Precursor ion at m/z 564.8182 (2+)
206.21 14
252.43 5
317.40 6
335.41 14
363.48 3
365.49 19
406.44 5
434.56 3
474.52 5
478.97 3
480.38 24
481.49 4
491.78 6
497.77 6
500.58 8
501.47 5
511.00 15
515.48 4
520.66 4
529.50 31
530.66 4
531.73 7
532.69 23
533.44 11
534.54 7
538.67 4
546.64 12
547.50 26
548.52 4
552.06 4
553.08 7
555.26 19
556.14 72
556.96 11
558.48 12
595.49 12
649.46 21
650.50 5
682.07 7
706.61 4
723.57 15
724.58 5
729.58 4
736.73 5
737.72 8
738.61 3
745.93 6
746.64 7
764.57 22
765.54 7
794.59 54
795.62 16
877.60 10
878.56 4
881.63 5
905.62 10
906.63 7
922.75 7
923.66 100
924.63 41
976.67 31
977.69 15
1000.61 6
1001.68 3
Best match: AK[Label:13C(6)]EAQDDLVK[Label:13C(6)]
Estimated confidence: firm
Intensity explained: 67%
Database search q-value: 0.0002
From protein: Ezrin (EZR, P15311)
Organism: Homo sapiens
Residues the ladder does not order: none
What each peak is: 923.66 y8, 556.14 p-H2O(2+), 794.59 y7, 924.63 y8 13C, 976.67 b9, 529.50 y9(2+), 480.38 y4, 764.57 b7, 649.46 b6, 365.49 y3, 795.62 y7 13C, 977.69 b9 13C, 723.57 y6, 206.21 b2, 335.41 b3, 595.49 y5, 905.62 y8-H2O, 877.60 b8, 765.54 b7 13C, 317.40 b3-H2O, 406.44 b4, 724.58 y6 13C, 252.43 y2, 650.50 b6 13C, 706.61 y6-NH3, 878.56 b8 13C, 481.49 y4 13C

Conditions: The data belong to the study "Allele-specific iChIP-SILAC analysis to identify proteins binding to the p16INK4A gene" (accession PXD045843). The sample was prepared from Homo sapiens. Sample details: strain: HCT116; material: cells; treatment: anti-FLAG immunoprecipitation (iChIP of p16INK4A locus). Proteins were proteolysed with trypsin. Mass spectrometer: LTQ Orbitrap Velos. Fragmentation method: CID. Low-resolution MS/MS; allow 0.5 m/z on fragment masses.